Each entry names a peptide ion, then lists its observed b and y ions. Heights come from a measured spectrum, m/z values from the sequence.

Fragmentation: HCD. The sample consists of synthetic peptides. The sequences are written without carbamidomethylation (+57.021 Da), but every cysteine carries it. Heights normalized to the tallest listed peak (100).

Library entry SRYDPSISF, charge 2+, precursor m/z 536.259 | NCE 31
166.09 100 y1
253.12 100 y2
310.15 3 b5++
353.66 5 b6++
453.72 4 b8++
522.23 88 b4
619.28 4 b5
706.32 94 b6
819.40 80 b7
906.43 26 b8

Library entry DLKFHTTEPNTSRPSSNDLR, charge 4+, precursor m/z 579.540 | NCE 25
175.12 6 y1
229.12 9 b2
288.20 58 y2
371.70 7 b6++
422.22 9 b7++
448.56 44 y12+++
486.74 32 b8++
535.27 7 b9++
542.27 6 b14+++
566.79 11 y10++
571.28 6 b15+++
623.81 10 y11++
641.34 13 b5
653.65 12 y17+++
672.34 100 y12++
676.65 53 b18+++
691.34 5 y6
696.35 25 y18+++
736.86 21 y13++
787.38 28 y14++
788.39 7 y7
972.48 13 b8

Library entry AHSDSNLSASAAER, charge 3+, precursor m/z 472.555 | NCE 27
175.12 9 y1
209.10 13 b2
223.62 1 y4++
267.14 7 y5++
296.14 3 b3
302.66 2 y6++
304.16 5 y2
306.62 6 b6++
346.17 1 y7++
363.16 8 b7++
375.20 28 y3
406.68 11 b8++
411.16 5 b4
446.24 37 y4
485.71 1 b10++
498.19 7 b5
533.27 95 y5
604.30 84 y6
612.24 100 b6
691.34 73 y7
725.32 34 b7
804.42 3 y8
812.35 8 b8
883.39 3 b9
970.42 1 b10

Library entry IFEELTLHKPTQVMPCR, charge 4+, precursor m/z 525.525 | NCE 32
175.12 11 y1
216.60 10 y3++
261.16 21 b2
282.13 4 y4++
335.15 2 y2
390.20 4 b3
418.55 2 y10+++
432.20 100 y3
489.92 3 y12+++
492.26 1 b8++
494.74 11 y8++
519.24 8 b4
527.62 6 y13+++
558.79 22 y9++
563.24 45 y4
570.63 11 y14+++
613.65 22 y15+++
627.32 39 y10++
632.33 2 b5
662.31 32 y5
662.67 48 y16+++
683.86 20 y11++
719.39 2 b12++
733.38 2 b6
734.38 44 y12++
768.92 3 b13++
790.37 10 y6
790.92 33 y13++
855.44 40 y14++
891.42 5 y7
919.97 10 y15++
983.52 1 b8
988.47 65 y8
1116.57 11 y9
1253.62 3 y10

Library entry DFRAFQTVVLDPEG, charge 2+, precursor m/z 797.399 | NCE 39
205.08 9 y2
263.10 2 b2
302.13 100 y3
417.16 9 y4
419.20 6 b3
433.71 3 b7++
483.25 1 b8++
490.24 2 b4
637.31 5 b5
765.37 6 b6
866.42 16 b7
965.48 17 b8
1064.55 13 b9
1177.64 12 b10
1292.66 25 b11

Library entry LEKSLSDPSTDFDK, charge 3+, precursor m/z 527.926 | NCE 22
147.11 5 y1
243.13 12 b2
262.14 1 y2
313.15 1 y5++
329.69 1 b6++
387.21 40 b7++
405.19 100 y7++
409.21 4 y3
435.73 7 b8++
462.70 9 y8++
479.25 6 b9++
506.22 7 y9++
524.24 17 y4
571.34 4 b5
625.28 16 y5
658.38 5 b6
670.32 21 y12++
712.31 15 y6
734.84 17 y13++
773.40 39 b7
809.37 27 y7
924.39 2 y8

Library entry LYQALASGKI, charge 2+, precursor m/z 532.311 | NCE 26
132.10 6 y1
238.15 1 y5++
260.20 5 y2
277.15 50 b2
294.69 1 y6++
317.22 11 y3
394.24 18 y8++
404.25 29 y4
405.21 31 b3
466.76 2 b9++
475.29 46 y5
475.77 16 y9++
476.25 23 b4
588.37 34 y6
589.33 9 b5
659.41 73 y7
747.40 2 b7
787.47 100 y8
804.43 1 b8
932.52 2 b9
950.53 20 y9

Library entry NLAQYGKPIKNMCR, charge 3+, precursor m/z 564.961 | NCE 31
175.12 5 y1
228.13 28 b2
299.17 11 b3
335.15 2 y2
354.67 1 y5++
411.21 1 y6++
427.23 2 b4
459.74 10 y7++
466.19 2 y3
523.78 4 y8++
552.29 13 y9++
580.23 9 y4
614.35 1 b11++
633.83 32 y10++
647.31 1 b6
697.86 20 y11++
708.33 8 y5
733.37 100 y12++
775.41 1 b7
789.92 3 y13++
821.41 2 y6
918.46 40 y7
1046.56 1 y8
1103.58 4 y9
1266.64 3 y10

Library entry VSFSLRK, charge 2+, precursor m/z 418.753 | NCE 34
147.11 26 y1
187.11 24 b2
303.21 5 y2
325.70 20 y5++
369.22 21 y6++
416.30 10 y3
503.33 63 y4
650.40 70 y5
737.43 100 y6